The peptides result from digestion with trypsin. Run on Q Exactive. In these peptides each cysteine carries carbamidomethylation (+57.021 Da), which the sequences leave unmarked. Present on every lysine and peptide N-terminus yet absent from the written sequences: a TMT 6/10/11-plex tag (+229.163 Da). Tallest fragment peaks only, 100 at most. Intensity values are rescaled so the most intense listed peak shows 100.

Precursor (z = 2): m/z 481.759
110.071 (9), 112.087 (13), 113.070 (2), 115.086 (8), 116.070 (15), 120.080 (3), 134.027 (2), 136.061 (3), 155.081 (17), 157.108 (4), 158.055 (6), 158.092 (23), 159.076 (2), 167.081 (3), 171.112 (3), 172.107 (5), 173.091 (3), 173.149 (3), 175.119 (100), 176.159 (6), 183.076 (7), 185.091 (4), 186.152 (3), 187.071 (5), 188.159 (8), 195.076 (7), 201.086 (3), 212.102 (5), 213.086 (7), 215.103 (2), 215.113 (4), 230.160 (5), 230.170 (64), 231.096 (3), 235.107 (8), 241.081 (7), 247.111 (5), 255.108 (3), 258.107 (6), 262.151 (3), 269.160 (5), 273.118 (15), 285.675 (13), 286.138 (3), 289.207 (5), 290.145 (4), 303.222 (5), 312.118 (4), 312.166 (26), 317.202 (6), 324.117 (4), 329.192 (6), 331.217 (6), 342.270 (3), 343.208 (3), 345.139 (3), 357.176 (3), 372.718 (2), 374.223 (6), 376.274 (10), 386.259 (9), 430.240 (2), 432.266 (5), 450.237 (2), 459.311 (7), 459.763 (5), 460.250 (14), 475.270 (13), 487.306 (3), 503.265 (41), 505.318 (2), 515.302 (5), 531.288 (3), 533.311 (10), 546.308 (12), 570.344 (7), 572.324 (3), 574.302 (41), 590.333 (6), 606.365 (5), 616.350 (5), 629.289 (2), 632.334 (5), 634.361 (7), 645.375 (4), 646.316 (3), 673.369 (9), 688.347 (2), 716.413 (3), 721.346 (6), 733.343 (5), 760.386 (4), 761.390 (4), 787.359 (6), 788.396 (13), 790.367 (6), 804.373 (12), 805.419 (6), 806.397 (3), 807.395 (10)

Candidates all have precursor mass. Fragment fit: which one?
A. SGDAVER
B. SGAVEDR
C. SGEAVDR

C (SGEAVDR). b and y ions matched in the spectrum: 5 for A, 7 for B and 10 for C.

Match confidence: 95%
Ions assigned:
| m/z | ion |
|---|---|
| 112.087 | imm(R-NH3) |
| 157.108 | y1-H2O |
| 158.092 | y1-NH3 |
| 175.119 | y1 |
| 230.170 | cleaved tag |
| 258.107 | int. GEA |
| 273.118 | y2-NH3 |
| 286.138 | int. AVD |
| 289.207 | a1 |
| 290.145 | y2 |
| 317.202 | b1 |
| 357.176 | int. GEAV |
| 374.223 | b2 |
| 460.250 | y4 |
| 475.270 | a3 |
| 503.265 | b3 |
| 546.308 | a4 |
| 574.302 | b4 |
| 629.289 | y6-NH3 |
| 645.375 | a5 |
| 646.316 | y6 |
| 673.369 | b5 |
| 788.396 | b6 |